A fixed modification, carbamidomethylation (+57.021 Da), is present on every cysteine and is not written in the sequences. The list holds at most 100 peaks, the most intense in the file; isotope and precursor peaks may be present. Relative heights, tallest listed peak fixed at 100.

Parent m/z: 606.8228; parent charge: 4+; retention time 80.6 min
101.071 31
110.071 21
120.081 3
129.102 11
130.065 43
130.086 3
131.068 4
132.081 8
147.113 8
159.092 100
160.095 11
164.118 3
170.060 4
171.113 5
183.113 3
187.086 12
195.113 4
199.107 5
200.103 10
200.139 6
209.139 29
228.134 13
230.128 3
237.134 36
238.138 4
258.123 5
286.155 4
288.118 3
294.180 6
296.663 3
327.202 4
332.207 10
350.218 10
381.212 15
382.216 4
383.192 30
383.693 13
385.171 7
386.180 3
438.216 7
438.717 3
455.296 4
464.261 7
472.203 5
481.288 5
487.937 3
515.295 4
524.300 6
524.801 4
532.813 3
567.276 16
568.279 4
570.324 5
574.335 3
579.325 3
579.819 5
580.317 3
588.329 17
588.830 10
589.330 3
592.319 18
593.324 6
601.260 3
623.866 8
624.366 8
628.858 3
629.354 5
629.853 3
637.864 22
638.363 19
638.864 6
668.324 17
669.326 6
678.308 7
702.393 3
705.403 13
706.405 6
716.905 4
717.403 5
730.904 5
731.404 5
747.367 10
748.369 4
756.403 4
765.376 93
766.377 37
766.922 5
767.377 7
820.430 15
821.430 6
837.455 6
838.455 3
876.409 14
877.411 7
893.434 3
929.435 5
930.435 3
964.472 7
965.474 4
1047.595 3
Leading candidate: HVLNQIDKVQVWAQPTGESFK
Confidence: very strong
Other possibilities: none
Calculated mass: 2423.2597 Da
Precursor error: +1.0 ppm
Bonds covered: 17 of 20
Protein's organism: Equus caballus
Measured neutral mass: 2423.262 Da
Stretches of unproven order: H1-V2, K8-V9, G17-E18
Fragment assignments: 101.071 (Imm-Q); 110.071 (Imm-H); 120.081 (Imm-F); 129.102 (y1-H2O); 130.086 (y1-NH3); 147.113 (y1); 159.092 (Imm-W); 160.095 (Imm-W isotope); 171.113 (internal PT-CO); 199.107 (internal PT); 200.103 (internal AQ); 200.139 (internal LN-CO); 209.139 (a2); 228.134 (internal LN); 230.128 (internal WA-CO); 237.134 (b2); 238.138 (b2 isotope); 258.123 (internal WA); 286.155 (internal VW); 288.118 (internal TGE); 294.180 (y2); 296.663 (b5++); 327.202 (internal VLN); 332.207 (b3-H2O); 350.218 (b3); 381.212 (y3); 382.216 (y3 isotope); 383.192 (y7++); 383.693 (y7++ isotope); 385.171 (internal PTGE); 386.180 (internal WAQ); 438.216 (y8-H2O++); 438.717 (y8-H2O++ isotope); 455.296 (internal KVQV); 464.261 (b4); 472.203 (internal PTGES); 515.295 (b9-H2O++); 524.300 (b9++); 524.801 (b9++ isotope); 567.276 (y5); 568.279 (y5 isotope); 579.325 (b10-H2O++); 579.819 (b10-NH3++); 580.317 (b10-NH3++ isotope); 588.329 (b10++); 588.830 (b10++ isotope); 589.330 (b10++ 2nd isotope); 592.319 (b5); 593.324 (b5 isotope); 628.858 (b11-H2O++); 629.354 (b11-NH3++); 629.853 (b11-NH3++ isotope); 637.864 (b11++); 638.363 (b11++ isotope); 638.864 (b11++ 2nd isotope); 668.324 (y6); 669.326 (y6 isotope); 705.403 (b6); 706.405 (b6 isotope); 730.904 (b12++); 731.404 (b12++ isotope); 747.367 (y7-H2O); 748.369 (y7-H2O isotope); 765.376 (y7); 766.377 (y7 isotope); 767.377 (y7 2nd isotope); 820.430 (b7); 821.430 (b7 isotope); 876.409 (y8-NH3); 877.411 (y8-NH3 isotope); 893.434 (y8); 964.472 (y9); 965.474 (y9 isotope); 1047.595 (b9)

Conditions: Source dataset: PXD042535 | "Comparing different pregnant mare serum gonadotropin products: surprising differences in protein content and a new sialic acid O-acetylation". The sample under study is from Equus caballus. Sample details: material: pregnant mare serum gonadotropin product; product: company D. Digest: trypsin. Tandem mass spectra were obtained on Q Exactive.